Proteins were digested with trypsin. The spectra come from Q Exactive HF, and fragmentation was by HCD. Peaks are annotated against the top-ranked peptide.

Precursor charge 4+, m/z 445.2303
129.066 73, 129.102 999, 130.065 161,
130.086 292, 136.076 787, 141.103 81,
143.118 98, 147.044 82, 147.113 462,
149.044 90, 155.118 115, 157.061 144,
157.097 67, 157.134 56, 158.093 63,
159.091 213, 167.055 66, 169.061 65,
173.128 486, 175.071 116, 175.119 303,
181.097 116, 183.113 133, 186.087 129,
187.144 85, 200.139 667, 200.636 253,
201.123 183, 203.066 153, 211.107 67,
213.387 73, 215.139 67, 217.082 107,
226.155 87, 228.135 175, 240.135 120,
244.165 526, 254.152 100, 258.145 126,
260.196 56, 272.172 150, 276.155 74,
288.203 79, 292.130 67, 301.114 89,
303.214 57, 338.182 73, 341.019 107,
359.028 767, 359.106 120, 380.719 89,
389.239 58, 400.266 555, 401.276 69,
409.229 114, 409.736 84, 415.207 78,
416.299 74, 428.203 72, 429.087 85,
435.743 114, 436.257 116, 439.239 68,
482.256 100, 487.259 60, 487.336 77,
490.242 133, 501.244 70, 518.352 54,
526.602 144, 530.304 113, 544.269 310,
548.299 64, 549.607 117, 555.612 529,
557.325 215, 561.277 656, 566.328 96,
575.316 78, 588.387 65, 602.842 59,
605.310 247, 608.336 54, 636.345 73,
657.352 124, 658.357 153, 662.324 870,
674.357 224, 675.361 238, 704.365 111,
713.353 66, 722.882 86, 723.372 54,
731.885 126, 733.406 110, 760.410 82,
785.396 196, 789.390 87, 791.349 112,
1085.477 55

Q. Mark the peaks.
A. y1-H2O at 129.102, y1-NH3 at 130.086, y1 at 147.113, a2 at 173.128, b2-H2O at 183.113, b2 at 201.123, y2-H2O at 258.145, y2 at 276.155, y3 at 389.239, y13^3 at 526.602, y14^3 at 555.612, y10^2 at 602.842, y5 at 605.310, y11-H2O^2 at 658.357, y12-H2O^2 at 722.882, y12-NH3^2 at 723.372, y12^2 at 731.885, y6 at 733.406, y13^2 at 789.390

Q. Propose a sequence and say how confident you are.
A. LSDEEKETLKSELEK (0.99)

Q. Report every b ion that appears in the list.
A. b2.